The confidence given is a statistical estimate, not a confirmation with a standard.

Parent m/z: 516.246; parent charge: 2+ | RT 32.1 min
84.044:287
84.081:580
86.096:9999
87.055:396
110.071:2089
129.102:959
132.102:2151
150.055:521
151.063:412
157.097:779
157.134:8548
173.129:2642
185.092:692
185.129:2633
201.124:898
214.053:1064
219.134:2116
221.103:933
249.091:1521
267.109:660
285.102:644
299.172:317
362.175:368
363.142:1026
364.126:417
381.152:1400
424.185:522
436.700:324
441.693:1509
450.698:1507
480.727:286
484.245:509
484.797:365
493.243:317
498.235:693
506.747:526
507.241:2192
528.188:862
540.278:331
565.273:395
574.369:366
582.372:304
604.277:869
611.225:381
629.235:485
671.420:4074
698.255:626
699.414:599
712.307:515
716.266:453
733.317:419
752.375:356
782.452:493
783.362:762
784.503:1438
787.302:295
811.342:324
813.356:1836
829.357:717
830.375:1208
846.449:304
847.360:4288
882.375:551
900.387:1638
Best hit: ALNEHM[+15.9949]TSL [almost certain, 99%]
Modified residues: oxidation on M6
Bonds covered: 8 of 8
Protein match: E3 ubiquitin-protein ligase ARIH2 (ARIH2, O95376)
Position in protein: 72-80
Protein's organism: Homo sapiens
Observed mass: 1030.477 Da
Residues the ladder does not order: none
Peaks accounted for: 84.04: immonium E-H2O, 86.10: immonium L/I, 87.06: immonium N, 110.07: immonium H, 132.10: y1, 157.13: a2, 185.13: b2, 201.12: y2-H2O, 219.13: y2, 249.09: int M[+15.9949]T, 267.11: int EH, 285.10: int HM[+15.9949], 299.17: b3, 363.14: int NEH-H2O, 381.15: int NEH, 424.19: y7 2+, 441.69: b8-H2O 2+, 450.70: b8 2+, 480.73: y8 2+, 484.25: p-CH4SO 2+, 507.24: p-H2O 2+, 528.19: int NEHM[+15.9949], 540.28: y5-CH4SO, 565.27: b5, 604.28: y5, 712.31: b6, 733.32: y6, 783.36: y7-CH4SO, 813.36: b7, 829.36: y7-H2O, 847.36: y7, 882.38: b8-H2O, 900.39: b8

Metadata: The sample analysed here came from Homo sapiens. Experimental condition: run type: fraction series; strain: SK-N-MC expressing HLA-A*02:01; material: cells; health: Ewing sarcoma; treatment: interferon gamma; dose: 100 IU/mL; time: 24 h; extract: HLA class I peptides (bb7.2 immunoprecipitation); fraction: 6. No protease digestion was performed before the peptides were measured. Setup: Orbitrap Fusion, HCD.